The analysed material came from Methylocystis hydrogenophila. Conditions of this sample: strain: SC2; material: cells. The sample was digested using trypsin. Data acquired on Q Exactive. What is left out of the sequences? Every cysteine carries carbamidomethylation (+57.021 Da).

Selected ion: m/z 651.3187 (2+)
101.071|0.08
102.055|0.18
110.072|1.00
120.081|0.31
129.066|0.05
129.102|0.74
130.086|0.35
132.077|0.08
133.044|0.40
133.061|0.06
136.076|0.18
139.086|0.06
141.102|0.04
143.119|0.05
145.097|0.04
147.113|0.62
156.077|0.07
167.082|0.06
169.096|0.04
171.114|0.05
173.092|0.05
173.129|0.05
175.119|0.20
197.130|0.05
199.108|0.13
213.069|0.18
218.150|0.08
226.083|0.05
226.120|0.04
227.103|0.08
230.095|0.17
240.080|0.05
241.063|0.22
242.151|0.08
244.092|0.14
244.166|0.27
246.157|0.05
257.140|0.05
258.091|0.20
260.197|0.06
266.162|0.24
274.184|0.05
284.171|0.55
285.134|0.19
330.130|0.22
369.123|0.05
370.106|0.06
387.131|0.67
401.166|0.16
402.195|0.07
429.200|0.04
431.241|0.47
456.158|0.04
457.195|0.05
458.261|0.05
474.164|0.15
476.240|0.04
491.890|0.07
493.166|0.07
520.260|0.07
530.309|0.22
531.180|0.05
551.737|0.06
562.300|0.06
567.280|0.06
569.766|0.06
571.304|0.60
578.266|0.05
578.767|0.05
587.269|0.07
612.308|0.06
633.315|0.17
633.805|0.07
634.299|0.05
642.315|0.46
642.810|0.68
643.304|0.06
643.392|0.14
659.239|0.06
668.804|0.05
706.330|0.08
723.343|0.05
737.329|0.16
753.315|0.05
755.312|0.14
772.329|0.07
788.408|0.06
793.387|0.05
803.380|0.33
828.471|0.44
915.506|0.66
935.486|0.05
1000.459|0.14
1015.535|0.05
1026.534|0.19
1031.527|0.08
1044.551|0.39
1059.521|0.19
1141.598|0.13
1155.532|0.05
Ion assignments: Imm-Q = 101.071, Imm-E = 102.055, Imm-H = 110.072, Imm-F = 120.081, y1-H2O = 129.102, y1-NH3 = 130.086, a1 = 133.044, y1 = 147.113, PE-CO internal = 199.108, PE internal = 227.103, a2 = 230.095, b2-H2O = 240.080, QL internal = 242.151, FH-CO internal = 257.140, b2 = 258.091, y2-H2O = 266.162, y2 = 284.171, FH internal = 285.134, b3-H2O = 369.123, b3 = 387.131, y3 = 431.241, b4-H2O = 456.158, y8^2+ = 458.261, b4 = 474.164, y4 = 530.309, y10-H2O^2+ = 562.300, y10^2+ = 571.304, b10^2+ = 578.266, b10^2+ 13C = 578.767, parent-H2O^2+ = 642.315, parent-NH3^2+ = 642.810, y5 = 643.392, b6 = 659.239, b7 = 772.329, y7 = 828.471, y8 = 915.506, b9-H2O = 1000.459, y9-H2O = 1026.534, y9 = 1044.551, y10 = 1141.598, b10 = 1155.532
Ranking:
#1 CPESGQLVFHK | secure
Chemical formula: C57H88N16O17S
Mass error: -0.4 ppm
Matched intensity: 68%
Cleavages seen: 9 of 10
Residues whose order the peaks leave open: G5-Q6